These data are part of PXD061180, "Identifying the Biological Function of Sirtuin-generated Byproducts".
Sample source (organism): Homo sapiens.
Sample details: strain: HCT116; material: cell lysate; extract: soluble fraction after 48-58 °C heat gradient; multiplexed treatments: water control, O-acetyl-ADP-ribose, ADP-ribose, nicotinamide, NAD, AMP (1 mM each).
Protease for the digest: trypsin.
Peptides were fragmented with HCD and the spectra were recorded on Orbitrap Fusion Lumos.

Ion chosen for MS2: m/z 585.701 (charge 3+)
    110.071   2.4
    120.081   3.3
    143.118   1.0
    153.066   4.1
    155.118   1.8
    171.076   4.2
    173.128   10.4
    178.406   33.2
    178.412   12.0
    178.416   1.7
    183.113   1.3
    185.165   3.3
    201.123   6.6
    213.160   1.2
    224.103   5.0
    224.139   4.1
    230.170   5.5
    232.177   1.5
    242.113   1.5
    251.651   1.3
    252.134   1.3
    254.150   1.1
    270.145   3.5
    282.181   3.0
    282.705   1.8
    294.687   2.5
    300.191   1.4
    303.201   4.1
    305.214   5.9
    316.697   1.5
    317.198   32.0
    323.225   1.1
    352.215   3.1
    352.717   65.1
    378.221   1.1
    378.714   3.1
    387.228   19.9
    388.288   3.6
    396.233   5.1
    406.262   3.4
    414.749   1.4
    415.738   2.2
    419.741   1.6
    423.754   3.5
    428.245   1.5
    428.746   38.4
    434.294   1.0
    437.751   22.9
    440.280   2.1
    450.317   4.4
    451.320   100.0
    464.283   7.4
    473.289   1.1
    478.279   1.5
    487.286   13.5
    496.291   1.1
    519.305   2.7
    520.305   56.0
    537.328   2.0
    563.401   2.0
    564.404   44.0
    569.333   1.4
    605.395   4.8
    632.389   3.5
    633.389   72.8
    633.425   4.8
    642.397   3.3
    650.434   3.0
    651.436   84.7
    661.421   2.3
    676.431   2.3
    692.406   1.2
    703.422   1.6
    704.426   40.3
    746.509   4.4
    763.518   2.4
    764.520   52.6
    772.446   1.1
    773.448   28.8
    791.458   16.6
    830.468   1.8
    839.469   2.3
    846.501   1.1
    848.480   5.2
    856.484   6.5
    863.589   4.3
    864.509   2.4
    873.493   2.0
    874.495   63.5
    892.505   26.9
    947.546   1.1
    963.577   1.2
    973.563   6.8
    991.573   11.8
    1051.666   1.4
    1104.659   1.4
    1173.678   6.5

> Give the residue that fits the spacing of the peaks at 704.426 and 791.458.
A gap of 87.032 fits serine (S), residue mass 87.032.

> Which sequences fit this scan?
(tmtpro)-TNLASTVLSLK(tmtpro)
ID confidence: 99%
Next best: none in contention

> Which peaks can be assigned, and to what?
173.128,internal-TV-CO
183.113,internal-TV-H2O
185.165,internal-VL-CO
201.123,internal-TV
213.160,internal-VL
282.181,internal-VLS-H2O
282.705,y(2)^2
300.191,internal-VLS
305.214,whole tag
406.262,b(1)
434.294,y(1)-NH3
451.320,y(1)
520.305,b(2)
564.404,y(2)
605.395,a(3)
633.389,b(3)
633.425,y(3)-H2O
651.436,y(3)
676.431,a(4)
704.426,b(4)
746.509,y(4)-H2O
764.520,y(4)
773.448,b(5)-H2O
791.458,b(5)
863.589,y(5)
864.509,a(6)
874.495,b(6)-H2O
892.505,b(6)
963.577,a(7)
973.563,b(7)-H2O
991.573,b(7)
1051.666,y(7)
1104.659,b(8)
1173.678,b(9)-H2O

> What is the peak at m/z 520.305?
m/z 520.305 is labelled b(2), which refers to the first 2 residues (TN), charge 1+.

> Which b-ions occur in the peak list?
b1, b2, b3, b4, b5, b6, b7 and b8.

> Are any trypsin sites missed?
Zero missed sites.

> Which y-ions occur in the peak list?
y1, y2, y3, y4, y5 and y7.